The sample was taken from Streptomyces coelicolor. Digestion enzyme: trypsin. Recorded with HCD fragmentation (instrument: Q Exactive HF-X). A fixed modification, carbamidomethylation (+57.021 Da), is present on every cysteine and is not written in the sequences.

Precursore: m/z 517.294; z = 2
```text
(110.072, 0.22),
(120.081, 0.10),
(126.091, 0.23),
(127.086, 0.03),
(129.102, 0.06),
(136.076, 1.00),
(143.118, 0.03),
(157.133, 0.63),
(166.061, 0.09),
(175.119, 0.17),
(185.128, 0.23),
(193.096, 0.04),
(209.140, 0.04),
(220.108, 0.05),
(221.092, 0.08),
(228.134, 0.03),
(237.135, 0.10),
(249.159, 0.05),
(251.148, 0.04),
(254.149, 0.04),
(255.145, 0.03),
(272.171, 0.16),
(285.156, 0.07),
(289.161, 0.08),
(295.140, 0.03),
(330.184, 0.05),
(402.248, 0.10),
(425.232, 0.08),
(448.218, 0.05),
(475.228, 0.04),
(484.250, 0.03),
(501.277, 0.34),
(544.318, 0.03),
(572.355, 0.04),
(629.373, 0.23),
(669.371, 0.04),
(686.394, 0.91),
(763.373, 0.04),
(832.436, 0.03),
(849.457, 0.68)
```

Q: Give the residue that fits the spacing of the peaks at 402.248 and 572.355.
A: The interval measures 170.107 and matches lysine (K) with acetylation, residue mass 170.106.

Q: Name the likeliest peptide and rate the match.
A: {"ALYGGK[+42.0106]INR": "99%"}

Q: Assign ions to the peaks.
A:
mz,ion
175.119,y1
289.161,y2
402.248,y3
572.355,y4
629.373,y5
686.394,y6
849.457,y7
425.232,y7^2
185.128,b2
669.371,y6-17
832.436,y7-17
330.184,b3-18
157.133,a2
193.096,internal YG-28
221.092,internal YG
228.134,internal GK[+42.0106]
285.156,internal GGK[+42.0106]
448.218,internal YGGK[+42.0106]
126.091,immonium K(ac)-17
136.076,immonium Y
143.118,immonium K(ac)